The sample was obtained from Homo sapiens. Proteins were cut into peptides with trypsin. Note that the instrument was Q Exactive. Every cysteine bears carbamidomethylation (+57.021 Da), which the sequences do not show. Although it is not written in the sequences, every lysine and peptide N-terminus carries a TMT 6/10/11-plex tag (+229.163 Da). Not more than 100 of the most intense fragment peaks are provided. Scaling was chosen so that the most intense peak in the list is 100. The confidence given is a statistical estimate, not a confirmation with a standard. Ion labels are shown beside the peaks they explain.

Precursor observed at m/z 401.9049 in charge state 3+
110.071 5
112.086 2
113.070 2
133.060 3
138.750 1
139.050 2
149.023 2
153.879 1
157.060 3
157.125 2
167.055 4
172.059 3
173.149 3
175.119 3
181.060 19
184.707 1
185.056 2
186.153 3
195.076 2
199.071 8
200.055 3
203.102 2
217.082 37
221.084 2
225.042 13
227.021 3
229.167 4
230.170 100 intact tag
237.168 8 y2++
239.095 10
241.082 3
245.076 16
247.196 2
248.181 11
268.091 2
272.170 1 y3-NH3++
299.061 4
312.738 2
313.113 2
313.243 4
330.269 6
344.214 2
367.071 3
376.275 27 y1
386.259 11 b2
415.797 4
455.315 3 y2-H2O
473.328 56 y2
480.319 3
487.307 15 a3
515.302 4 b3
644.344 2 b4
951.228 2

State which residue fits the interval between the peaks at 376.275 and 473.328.
Taking the difference yields 97.053, in agreement with proline (P), residue mass 97.053.

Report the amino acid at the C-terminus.
The residue is lysine (K).

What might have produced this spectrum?
- GVEESPK	high, 95%

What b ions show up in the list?
b2, b3 and b4.